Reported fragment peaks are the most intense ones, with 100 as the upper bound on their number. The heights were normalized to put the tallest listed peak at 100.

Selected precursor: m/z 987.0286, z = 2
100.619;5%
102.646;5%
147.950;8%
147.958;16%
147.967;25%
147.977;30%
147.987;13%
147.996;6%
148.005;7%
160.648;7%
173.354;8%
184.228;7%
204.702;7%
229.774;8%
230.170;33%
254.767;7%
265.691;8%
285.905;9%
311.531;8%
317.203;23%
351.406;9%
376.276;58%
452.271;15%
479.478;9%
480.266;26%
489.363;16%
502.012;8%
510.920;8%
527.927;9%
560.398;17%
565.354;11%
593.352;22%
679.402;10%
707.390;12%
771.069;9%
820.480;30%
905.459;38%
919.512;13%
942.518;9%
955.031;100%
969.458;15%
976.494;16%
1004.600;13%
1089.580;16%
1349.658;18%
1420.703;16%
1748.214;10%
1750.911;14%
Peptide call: (tmt)-SYLNM(ox)DAIMEAIK(tmt)
P(correct): 0.99
Runners-up: none in contention
Calculated monoisotopic mass: 1972.0415 Da | Observed mass: 1972.043 Da
Fragment matches:
ion	m/z
intact tag	230.17
b1	317.20
y1	376.28
a2	452.27
b2	480.27
y2	489.36
y3	560.40
a3	565.35
b3	593.35
a4	679.40
b4	707.39
y5	820.48
b6-CH4SO	905.46
precursor-CH4SO^2+	955.03
b6	969.46
b7-CH4SO	976.49
y7	1004.60
b8-CH4SO	1089.58
b10-CH4SO	1349.66
b11-CH4SO	1420.70

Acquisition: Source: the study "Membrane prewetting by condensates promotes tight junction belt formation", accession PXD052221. Taxonomy: Canis lupus familiaris. APEX2 biotin-phenol labelling, SP3 digestion with trypsin, TMT10plex labelling, high-pH fractionation into 6 fractions, nanoLC on Orbitrap Fusion Lumos, data-dependent acquisition. Experimental condition: strain: MDCK-II. Digestion enzyme: trypsin. Tandem mass spectra were obtained on Orbitrap Fusion Lumos.